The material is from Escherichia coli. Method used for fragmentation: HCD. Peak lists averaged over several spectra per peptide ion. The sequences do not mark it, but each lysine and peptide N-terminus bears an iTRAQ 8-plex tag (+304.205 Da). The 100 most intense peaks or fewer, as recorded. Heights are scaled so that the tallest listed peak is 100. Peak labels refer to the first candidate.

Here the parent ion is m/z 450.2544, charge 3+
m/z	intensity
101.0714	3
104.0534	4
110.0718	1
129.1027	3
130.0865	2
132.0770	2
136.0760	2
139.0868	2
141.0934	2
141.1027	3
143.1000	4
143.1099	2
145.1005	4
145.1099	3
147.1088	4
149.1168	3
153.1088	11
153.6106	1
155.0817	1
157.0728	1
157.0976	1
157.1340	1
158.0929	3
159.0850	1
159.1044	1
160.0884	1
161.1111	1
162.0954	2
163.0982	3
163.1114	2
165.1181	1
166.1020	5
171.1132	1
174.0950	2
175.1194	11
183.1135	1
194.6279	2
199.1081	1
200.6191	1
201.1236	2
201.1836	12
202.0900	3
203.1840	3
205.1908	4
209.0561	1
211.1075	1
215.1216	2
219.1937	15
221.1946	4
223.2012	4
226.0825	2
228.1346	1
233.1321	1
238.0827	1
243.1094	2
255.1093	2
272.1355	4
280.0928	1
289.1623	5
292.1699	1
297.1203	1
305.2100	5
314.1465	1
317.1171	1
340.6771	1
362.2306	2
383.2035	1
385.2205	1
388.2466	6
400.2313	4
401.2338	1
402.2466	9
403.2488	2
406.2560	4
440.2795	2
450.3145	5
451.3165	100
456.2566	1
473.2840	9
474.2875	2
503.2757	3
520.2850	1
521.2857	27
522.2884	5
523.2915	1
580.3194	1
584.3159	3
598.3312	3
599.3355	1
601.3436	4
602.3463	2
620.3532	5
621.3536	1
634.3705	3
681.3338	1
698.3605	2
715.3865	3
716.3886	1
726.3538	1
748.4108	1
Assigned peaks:
y1	175.1194
y2	289.1623
y3	402.2466
y4	473.2840
y5	601.3436
y6	715.3865
b1	406.2560
b2	521.2857
b3	634.3705
b4	748.4108
y1-NH3	158.0929
y2-NH3	272.1355
y3-NH3	385.2205
y4-NH3	456.2566
y5-NH3	584.3159
y6-NH3	698.3605
b2-H2O	503.2757
int(NQA)	314.1465
Imm-Q	101.0714
tag ion	305.2100
y3 isotope	403.2488
y4 isotope	474.2875
b2 isotope	522.2884
b2 2nd isotope	523.2915
y5 isotope	602.3463
y6 isotope	716.3886
Candidates, best first:
* TDINQALNR [0.99]
Modifications: only the fixed ones; Elemental formula: C49[13C]7H97N18[15N]O19; Explained intensity: 29%; Backbone bonds with an ion: 8 of 8; Protein match: Chaperone protein ClpB (clpB, P63284); Taxon: Escherichia coli; Order not shown by the fragments: none